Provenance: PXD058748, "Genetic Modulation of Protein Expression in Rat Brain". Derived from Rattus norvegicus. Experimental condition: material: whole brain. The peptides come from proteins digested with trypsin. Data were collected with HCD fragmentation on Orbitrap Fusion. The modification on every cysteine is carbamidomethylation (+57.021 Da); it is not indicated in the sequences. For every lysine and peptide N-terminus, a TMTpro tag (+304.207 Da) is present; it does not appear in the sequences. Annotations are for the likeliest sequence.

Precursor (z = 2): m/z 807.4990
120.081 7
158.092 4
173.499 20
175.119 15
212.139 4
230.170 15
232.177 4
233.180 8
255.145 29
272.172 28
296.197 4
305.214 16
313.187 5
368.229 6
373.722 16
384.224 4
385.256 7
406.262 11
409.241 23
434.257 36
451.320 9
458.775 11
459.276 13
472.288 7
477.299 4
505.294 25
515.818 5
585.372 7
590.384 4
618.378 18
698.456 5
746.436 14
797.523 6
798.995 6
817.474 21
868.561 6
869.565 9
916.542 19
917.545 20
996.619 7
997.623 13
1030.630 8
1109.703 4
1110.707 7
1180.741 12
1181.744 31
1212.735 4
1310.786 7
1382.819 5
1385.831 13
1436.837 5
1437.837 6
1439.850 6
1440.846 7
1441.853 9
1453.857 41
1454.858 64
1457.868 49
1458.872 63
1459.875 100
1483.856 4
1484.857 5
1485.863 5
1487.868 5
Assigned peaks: 175.119 y1 +R | 272.172 y2 +P | 385.256 y3 +L | 472.288 y4 +S | 585.372 y5 +L | 698.456 y6 +I | 797.523 y7 +V | 868.561 y8 +A | 996.619 y9 +Q | 1109.703 y10 +L | 1180.741 y11 +A | 434.257 b1 +E | 505.294 b2 +A | 618.378 b3 +L | 746.436 b4 +Q | 817.474 b5 +A | 916.542 b6 +V | 158.092 y1-NH3 | 255.145 y2-NH3 | 368.229 y3-NH3 | 406.262 a1 | 477.299 a2 | 590.384 a3 | 313.187 internal-ALQ | 384.224 internal-ALQA | 305.214 whole tag | 917.545 b6 iso1
Best candidate: EALQAVILSLPR, 99%
PTMs: only the fixed ones; Monoisotopic mass: 1612.9837 Da; Mass error: -0.1 ppm; Explained intensity: 36%; Backbone bonds with an ion: 11 of 11; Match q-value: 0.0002; Protein: IQ motif and SEC7 domain-containing protein 3 (Iqsec3, Q76M68); Residues whose order the peaks leave open: none